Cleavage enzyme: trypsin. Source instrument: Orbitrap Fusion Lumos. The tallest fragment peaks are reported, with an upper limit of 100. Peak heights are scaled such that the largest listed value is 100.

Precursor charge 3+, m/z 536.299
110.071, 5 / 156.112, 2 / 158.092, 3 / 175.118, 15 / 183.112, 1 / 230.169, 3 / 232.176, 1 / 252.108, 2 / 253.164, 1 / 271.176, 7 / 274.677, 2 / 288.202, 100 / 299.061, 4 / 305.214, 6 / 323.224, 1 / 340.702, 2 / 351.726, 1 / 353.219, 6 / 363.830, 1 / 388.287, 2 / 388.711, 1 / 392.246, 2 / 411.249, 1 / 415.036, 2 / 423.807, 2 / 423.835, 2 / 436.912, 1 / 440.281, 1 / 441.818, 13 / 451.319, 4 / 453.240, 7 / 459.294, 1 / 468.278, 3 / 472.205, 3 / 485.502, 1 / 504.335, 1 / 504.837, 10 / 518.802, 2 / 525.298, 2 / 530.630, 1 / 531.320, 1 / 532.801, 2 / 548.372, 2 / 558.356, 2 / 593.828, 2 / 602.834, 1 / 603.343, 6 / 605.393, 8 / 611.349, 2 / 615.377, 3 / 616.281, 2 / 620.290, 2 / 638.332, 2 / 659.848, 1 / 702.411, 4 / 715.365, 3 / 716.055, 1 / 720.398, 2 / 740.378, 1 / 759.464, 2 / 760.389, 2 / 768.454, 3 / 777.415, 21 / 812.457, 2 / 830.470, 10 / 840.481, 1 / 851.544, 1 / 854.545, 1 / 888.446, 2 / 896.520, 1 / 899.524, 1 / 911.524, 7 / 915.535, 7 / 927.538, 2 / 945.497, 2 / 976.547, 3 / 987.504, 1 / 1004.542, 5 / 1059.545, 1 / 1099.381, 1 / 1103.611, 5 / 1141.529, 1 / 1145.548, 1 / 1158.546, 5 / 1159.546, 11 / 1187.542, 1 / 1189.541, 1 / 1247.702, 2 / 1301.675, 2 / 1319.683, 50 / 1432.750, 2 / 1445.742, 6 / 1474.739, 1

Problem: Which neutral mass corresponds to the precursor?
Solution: Applying (m/z − 1.00728) × 3 yields 1605.875 Da.

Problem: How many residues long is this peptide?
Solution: Length: 11 residues.

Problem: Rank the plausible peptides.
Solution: [+304.2071]-SRNDQVVTDLR (0.99)

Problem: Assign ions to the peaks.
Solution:
mz,ion
158.092,y1-NH3+
175.118,y1+
271.176,y2-NH3+
274.677,b2++
288.202,y2+
305.214,cleaved tag
392.246,b1+
453.240,b5++
531.320,b2-NH3+
593.828,b8-H2O++
602.834,b8++
603.343,y5+
702.411,y6+
760.389,b4-NH3+
777.415,b4+
812.457,y7-H2O+
830.470,y7+
888.446,b5-NH3+
945.497,y8+
976.547,a6+
1004.542,b6+
1059.545,y9+
1103.611,b7+
1301.675,b9-H2O+
1319.683,b9+